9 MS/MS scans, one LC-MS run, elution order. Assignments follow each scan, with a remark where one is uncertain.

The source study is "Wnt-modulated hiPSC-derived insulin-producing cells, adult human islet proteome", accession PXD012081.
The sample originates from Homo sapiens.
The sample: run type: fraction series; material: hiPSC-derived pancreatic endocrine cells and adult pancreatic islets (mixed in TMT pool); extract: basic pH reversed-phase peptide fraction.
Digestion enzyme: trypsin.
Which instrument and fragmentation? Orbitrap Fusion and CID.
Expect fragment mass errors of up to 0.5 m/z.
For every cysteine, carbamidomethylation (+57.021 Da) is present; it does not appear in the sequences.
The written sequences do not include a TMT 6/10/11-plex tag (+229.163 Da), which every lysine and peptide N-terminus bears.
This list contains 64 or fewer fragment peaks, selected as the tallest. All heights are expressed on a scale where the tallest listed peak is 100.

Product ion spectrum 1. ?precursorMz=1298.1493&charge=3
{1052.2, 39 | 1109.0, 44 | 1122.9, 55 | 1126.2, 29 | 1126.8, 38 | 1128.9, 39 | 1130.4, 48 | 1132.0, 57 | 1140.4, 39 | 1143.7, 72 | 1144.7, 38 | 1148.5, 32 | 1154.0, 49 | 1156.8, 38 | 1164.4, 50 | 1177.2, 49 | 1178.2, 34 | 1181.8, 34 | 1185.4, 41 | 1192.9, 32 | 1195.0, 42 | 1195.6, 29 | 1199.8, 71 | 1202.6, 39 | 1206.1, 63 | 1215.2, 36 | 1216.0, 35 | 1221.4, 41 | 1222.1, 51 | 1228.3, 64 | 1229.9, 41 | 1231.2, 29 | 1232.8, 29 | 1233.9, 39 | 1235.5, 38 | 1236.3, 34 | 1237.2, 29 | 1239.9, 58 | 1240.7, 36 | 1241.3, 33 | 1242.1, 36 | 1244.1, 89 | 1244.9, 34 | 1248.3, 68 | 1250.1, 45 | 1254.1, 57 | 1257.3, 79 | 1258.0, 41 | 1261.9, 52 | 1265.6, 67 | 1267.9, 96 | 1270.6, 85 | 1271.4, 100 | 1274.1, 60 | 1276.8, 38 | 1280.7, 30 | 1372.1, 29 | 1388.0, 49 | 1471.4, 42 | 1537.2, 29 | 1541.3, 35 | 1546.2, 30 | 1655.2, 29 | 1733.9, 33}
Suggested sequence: unidentified
Observed mass: 3891.426 Da

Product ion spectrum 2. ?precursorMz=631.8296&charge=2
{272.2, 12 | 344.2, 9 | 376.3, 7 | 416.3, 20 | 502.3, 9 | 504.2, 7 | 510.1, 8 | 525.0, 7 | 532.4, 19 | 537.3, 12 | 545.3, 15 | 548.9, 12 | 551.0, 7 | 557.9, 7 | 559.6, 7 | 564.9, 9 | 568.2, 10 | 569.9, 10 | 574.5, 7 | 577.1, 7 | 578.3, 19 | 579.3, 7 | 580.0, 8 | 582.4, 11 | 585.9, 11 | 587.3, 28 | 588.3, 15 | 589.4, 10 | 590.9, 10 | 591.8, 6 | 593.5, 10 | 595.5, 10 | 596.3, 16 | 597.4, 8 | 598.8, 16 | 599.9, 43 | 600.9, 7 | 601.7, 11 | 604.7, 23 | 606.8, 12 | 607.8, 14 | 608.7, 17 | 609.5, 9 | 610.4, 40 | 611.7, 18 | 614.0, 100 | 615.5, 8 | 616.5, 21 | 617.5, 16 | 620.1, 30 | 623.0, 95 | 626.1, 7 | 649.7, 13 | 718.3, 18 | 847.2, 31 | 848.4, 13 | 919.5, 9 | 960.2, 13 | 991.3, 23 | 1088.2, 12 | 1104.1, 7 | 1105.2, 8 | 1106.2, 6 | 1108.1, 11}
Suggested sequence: NASSEEIQR [very likely, 90%]
Protein's organism: Homo sapiens; Observed mass: 1261.645 Da
Assigned peaks:
416.3 y(3) +IQR
545.3 y(4) +E
919.5 y(8)
344.2 b(1) +N
502.3 b(3) +AS
718.3 b(5) +SE
847.2 b(6) +E
623.0 prec-H2O^2+

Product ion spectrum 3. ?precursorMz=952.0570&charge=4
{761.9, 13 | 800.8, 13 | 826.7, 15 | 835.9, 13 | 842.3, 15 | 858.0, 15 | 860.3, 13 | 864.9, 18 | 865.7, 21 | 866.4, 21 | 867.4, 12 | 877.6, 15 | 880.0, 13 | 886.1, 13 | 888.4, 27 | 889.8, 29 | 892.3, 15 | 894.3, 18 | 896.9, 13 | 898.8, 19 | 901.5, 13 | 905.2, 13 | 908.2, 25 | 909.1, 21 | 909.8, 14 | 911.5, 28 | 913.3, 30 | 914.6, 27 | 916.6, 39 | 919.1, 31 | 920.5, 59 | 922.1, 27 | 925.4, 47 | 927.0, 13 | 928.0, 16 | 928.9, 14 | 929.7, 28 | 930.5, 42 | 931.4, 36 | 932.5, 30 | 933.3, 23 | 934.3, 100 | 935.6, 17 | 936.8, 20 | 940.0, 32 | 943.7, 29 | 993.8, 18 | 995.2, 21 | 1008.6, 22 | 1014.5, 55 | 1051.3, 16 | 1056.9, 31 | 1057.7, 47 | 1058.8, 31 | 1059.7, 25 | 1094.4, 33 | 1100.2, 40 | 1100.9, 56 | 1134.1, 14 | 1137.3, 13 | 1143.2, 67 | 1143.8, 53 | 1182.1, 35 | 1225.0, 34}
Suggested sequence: unknown
Observed mass: 3804.199 Da

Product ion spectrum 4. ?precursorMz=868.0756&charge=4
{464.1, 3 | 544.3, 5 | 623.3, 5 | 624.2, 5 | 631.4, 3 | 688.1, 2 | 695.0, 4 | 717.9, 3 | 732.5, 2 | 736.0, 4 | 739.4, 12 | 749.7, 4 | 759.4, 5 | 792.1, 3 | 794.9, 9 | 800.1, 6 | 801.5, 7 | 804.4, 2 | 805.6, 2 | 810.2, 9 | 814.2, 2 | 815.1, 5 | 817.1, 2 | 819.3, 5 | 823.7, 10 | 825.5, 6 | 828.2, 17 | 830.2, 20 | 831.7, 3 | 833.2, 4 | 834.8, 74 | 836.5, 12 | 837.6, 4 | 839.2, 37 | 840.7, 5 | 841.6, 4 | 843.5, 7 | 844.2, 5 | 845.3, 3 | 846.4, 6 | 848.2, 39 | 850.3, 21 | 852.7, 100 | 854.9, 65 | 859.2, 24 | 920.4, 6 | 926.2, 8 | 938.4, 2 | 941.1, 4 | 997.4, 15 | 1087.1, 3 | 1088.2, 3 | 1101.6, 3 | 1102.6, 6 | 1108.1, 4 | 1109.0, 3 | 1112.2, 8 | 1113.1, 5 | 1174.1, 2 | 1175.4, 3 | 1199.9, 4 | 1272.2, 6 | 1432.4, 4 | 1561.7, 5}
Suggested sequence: no reliable match
Observed mass: 3468.273 Da

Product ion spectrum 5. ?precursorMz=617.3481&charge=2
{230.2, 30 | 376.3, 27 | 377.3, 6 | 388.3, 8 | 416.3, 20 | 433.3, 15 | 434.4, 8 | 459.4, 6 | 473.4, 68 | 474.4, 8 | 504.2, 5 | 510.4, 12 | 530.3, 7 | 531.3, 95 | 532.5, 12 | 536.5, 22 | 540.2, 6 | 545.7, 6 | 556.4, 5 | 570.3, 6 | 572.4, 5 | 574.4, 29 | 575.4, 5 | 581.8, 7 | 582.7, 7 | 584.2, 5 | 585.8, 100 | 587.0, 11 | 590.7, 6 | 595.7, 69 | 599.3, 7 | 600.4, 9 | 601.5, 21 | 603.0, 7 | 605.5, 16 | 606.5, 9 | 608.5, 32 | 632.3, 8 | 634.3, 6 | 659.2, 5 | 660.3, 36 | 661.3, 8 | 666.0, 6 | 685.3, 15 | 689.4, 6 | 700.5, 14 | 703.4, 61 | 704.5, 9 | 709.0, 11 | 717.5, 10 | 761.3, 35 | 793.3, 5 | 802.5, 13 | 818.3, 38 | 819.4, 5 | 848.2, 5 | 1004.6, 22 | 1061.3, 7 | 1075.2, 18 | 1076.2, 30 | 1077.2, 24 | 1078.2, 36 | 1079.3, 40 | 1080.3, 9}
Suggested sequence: unassigned
Observed mass: 1232.682 Da

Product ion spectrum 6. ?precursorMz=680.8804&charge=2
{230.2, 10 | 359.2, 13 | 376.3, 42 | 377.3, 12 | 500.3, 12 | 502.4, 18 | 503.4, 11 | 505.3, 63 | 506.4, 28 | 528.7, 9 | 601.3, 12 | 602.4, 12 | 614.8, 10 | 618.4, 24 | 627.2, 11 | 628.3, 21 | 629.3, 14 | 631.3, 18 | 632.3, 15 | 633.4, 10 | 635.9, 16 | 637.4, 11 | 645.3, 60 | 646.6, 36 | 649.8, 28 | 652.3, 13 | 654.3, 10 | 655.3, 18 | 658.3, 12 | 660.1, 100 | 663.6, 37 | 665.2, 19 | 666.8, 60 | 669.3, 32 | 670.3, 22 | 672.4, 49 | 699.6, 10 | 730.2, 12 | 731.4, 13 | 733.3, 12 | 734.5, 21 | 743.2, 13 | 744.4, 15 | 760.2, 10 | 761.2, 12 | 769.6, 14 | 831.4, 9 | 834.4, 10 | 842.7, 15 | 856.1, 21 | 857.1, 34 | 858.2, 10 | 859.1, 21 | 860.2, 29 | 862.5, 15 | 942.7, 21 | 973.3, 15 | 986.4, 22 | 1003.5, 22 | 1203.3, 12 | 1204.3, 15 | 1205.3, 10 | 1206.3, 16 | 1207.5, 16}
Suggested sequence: ELEEEITLR [toss-up, 40%]
Observed mass: 1359.746 Da
Assigned peaks:
502.4 y(4)
631.3 y(5) +E
760.2 y(6) +E
359.2 b(1) +E
601.3 b(3) +LE
730.2 b(4) +E

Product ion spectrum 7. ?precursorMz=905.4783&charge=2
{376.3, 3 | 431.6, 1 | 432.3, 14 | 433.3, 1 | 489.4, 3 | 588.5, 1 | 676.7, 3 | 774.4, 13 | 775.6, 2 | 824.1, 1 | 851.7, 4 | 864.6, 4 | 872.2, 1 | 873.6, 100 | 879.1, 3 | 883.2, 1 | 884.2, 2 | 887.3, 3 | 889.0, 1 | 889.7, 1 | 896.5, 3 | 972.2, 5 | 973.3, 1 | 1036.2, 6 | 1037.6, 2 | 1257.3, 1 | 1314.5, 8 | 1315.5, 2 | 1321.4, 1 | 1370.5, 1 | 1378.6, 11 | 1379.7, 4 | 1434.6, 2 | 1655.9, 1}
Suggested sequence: not identified
Observed mass: 1808.942 Da

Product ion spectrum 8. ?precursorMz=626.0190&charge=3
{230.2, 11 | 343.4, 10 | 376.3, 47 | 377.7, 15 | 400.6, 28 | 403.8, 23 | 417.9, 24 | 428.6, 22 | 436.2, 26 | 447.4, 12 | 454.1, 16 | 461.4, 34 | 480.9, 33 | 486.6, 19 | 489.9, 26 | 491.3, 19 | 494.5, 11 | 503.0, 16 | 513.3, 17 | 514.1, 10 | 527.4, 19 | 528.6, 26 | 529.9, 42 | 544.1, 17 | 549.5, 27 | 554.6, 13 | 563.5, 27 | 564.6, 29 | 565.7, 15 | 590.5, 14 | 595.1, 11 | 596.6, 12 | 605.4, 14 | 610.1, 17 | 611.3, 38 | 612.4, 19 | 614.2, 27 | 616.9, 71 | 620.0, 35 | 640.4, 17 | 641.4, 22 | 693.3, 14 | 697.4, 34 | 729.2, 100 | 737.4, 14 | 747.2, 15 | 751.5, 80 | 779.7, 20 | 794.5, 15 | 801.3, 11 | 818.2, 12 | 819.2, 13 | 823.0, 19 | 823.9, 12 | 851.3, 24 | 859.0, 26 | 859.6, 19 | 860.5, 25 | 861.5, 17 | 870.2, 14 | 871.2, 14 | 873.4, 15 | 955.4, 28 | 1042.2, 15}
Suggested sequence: IIALGHSGFEMDK [very likely, 95%]
Protein's organism: Homo sapiens; Observed mass: 1875.035 Da
Assigned peaks:
376.3 y(1) +K
491.3 y(2) +D
751.5 y(4) +EM
955.4 y(6) +GF
590.5 y(8)^2+ +HS
343.4 b(1) +I
527.4 b(3) +IA
640.4 b(4) +L
697.4 b(5) +G
417.9 b(6)^2+ +H
461.4 b(7)^2+ +S
489.9 b(8)^2+ +G
563.5 b(9)^2+ +F
693.3 b(11)^2+ +EM
480.9 b(8)-H2O^2+
620.0 prec-H2O^3+

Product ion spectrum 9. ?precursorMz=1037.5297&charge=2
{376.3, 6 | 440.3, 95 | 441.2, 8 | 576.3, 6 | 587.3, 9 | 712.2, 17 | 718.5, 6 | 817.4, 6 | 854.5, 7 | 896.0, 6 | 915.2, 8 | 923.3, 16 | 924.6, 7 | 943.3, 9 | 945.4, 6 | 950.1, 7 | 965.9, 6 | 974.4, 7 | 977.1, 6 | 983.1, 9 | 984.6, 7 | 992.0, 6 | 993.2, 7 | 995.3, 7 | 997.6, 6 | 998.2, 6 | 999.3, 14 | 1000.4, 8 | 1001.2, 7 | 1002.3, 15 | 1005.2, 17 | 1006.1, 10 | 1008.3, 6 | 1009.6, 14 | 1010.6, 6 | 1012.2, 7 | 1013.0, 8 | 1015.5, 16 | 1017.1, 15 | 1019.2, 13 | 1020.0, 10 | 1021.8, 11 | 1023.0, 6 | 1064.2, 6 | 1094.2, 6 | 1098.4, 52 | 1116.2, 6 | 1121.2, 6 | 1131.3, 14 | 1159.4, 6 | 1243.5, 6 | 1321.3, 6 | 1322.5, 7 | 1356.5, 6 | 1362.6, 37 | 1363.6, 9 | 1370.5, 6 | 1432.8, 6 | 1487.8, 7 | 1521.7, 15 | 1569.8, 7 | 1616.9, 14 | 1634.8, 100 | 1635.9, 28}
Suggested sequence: no peptide assigned
Observed mass: 2073.045 Da